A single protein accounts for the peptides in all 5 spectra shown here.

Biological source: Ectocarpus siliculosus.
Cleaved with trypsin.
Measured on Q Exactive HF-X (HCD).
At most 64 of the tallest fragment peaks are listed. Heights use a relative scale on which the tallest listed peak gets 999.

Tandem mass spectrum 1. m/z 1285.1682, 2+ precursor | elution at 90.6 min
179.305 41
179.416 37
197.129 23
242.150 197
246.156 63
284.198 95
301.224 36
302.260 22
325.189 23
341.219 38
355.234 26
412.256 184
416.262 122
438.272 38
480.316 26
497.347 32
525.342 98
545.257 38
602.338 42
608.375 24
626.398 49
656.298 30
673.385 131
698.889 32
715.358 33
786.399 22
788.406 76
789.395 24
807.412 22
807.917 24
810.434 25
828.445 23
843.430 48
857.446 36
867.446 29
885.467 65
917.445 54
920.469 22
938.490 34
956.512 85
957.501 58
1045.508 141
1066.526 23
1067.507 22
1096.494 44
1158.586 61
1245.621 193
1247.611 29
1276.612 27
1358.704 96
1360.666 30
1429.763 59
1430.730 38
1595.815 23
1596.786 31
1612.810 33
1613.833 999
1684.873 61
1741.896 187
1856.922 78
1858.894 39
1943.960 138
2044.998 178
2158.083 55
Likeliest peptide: AVLQITSDGAPSALSIQEN(deam)AWGLAR
Match probability: 0.99
Peak annotations:
  242.150 internal-LQ
  246.156 y2
  284.198 b3
  341.219 internal-VLQ
  355.234 internal-LQI
  412.256 b4
  416.262 y4
  497.347 a5
  525.342 b5
  602.338 y5
  608.375 b6-H2O
  626.398 b6
  673.385 y6
  788.406 y7
  807.412 y15++
  807.917 y15++ iso1
  810.434 b8-H2O
  828.445 b8
  867.446 b9-H2O
  885.467 b9
  917.445 y8
  938.490 b10-H2O
  956.512 b10
  1045.508 y9
  1158.586 y10
  1245.621 y11
  1358.704 y12
  1429.763 y13
  1595.815 y15-H2O
  1596.786 y15-NH3
  1613.833 y15
  1684.873 y16
  1741.896 y17
  1856.922 y18
  1943.960 y19
  2044.998 y20
  2158.083 y21

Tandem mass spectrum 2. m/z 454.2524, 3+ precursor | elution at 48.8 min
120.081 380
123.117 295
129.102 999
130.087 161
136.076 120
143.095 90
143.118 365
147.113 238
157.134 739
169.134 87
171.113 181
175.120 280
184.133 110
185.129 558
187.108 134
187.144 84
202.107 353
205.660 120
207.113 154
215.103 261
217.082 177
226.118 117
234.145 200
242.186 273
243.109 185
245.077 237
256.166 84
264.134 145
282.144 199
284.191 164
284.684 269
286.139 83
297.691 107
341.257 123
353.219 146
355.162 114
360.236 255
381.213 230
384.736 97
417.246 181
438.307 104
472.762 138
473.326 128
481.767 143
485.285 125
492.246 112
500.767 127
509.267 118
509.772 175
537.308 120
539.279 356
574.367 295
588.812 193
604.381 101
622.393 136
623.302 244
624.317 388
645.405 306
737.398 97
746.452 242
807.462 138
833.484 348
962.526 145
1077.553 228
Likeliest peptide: LAVDESTATIGKR
Match probability: 0.99
Peak annotations:
  157.134 a2
  175.120 y1
  185.129 b2
  286.139 internal-AVD
  360.236 y3
  381.213 b4-H2O
  417.246 y8++
  472.762 y9-H2O++
  481.767 y9++
  539.279 y10++
  574.367 y5
  588.812 y11++
  645.405 y6
  746.452 y7
  833.484 y8
  962.526 y9
  1077.553 y10

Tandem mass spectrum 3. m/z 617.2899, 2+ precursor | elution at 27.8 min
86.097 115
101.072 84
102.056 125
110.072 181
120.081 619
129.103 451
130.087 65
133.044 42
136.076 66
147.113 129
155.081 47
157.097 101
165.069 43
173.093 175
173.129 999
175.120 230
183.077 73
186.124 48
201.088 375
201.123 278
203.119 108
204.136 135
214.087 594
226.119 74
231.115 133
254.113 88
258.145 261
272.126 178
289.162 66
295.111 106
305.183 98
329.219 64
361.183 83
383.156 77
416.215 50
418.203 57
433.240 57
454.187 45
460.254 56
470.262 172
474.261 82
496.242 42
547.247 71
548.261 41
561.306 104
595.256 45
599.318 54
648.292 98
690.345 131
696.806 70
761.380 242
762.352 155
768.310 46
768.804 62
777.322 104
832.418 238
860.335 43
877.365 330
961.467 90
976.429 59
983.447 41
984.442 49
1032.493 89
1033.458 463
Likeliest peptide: SIGVDNTEENR
Match probability: 0.99
Peak annotations:
  86.097 immonium L/I
  102.056 immonium E
  173.129 a2
  175.120 y1
  201.123 b2
  258.145 b3
  272.126 internal-GVD
  289.162 y2
  418.203 y3
  547.247 y4
  648.292 y5
  762.352 y6
  860.335 y7-NH3
  877.365 y7
  976.429 y8
  1033.458 y9

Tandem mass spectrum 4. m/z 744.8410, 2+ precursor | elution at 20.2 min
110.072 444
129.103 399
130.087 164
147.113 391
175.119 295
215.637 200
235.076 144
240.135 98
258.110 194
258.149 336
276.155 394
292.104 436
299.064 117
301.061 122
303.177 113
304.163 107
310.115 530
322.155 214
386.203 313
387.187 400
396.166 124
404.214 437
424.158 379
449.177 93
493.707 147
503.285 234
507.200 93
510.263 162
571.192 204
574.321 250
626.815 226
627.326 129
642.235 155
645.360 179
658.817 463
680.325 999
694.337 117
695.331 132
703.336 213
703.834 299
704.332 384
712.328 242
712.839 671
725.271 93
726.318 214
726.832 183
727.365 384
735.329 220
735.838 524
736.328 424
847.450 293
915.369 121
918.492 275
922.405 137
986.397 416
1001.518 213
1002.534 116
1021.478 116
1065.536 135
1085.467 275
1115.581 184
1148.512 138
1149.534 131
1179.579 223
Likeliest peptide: GDHNM(ox)ATTAAVQEK
Match probability: 0.99
Peak annotations:
  110.072 immonium H
  129.103 y1-H2O
  130.087 y1-NH3
  147.113 y1
  258.110 internal-QE
  258.149 y2-H2O
  276.155 y2
  292.104 b3-H2O
  310.115 b3
  386.203 y3-H2O
  387.187 y3-NH3
  396.166 a4
  404.214 y3
  424.158 b4
  449.177 b9-H2O++
  493.707 b10++
  503.285 y4
  571.192 b5
  574.321 y5
  626.815 y12-CH4SO++
  642.235 b6
  645.360 y6
  658.817 y12++
  712.839 prec-CH4SO++
  725.271 b7-H2O
  735.838 prec-H2O++
  736.328 prec-NH3++
  847.450 y8
  915.369 b9
  918.492 y9
  922.405 b10-CH4SO
  986.397 b10
  1021.478 b11-CH4SO
  1065.536 y10
  1085.467 b11
  1149.534 b12-CH4SO
  1179.579 y11

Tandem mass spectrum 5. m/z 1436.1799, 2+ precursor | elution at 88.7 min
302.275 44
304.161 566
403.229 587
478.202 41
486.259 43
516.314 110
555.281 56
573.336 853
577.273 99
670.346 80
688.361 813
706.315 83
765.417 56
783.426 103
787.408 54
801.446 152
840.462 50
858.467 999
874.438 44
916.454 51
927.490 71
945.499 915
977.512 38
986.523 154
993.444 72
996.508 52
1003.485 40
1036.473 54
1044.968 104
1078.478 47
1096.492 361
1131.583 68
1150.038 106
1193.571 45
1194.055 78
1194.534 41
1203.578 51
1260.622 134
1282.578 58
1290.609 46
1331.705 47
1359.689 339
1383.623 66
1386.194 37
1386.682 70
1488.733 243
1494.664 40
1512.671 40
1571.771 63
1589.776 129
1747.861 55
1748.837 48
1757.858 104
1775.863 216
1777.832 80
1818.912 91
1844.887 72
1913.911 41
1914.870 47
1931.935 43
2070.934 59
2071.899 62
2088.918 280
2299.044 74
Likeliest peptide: VDTGLSPLPGGHEVETWC(triox)SGLDGLVER
Match probability: 0.90
Peak annotations:
  304.161 y2
  403.229 y3
  478.202 internal-PGGHE
  486.259 b5
  516.314 y4
  555.281 b6-H2O
  573.336 y5
  577.273 internal-PGGHEV
  670.346 b7
  688.361 y6
  765.417 b8-H2O
  783.426 b8
  801.446 y7
  840.462 y8-H2O
  858.467 y8
  927.490 y9-H2O
  945.499 y9
  1044.968 y19++
  1078.478 y10-H2O
  1096.492 y10
  1131.583 b12
  1150.038 y21++
  1260.622 b13
  1282.578 y11
  1331.705 a14
  1359.689 b14
  1383.623 y12
  1488.733 b15
  1494.664 y13-H2O
  1512.671 y13
  1571.771 b16-H2O
  1589.776 b16
  1747.861 a17
  1757.858 b17-H2O
  1775.863 b17
  2070.934 b20
  2071.899 y19-NH3
  2088.918 y19
  2299.044 b22

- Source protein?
  Fructose-bisphosphate aldolase (FBA1, D7FNZ9).

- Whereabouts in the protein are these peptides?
  LAVDESTATIGKR (65-77), SIGVDNTEENR (80-90), VDTGLSPLPGGHEVETWCSGLDGLVER (142-168), AVLQITSDGAPSALSIQENAWGLAR (184-208), GDHNMATTAAVQEK (230-243).

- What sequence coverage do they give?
  90 of its 397 residues (23%).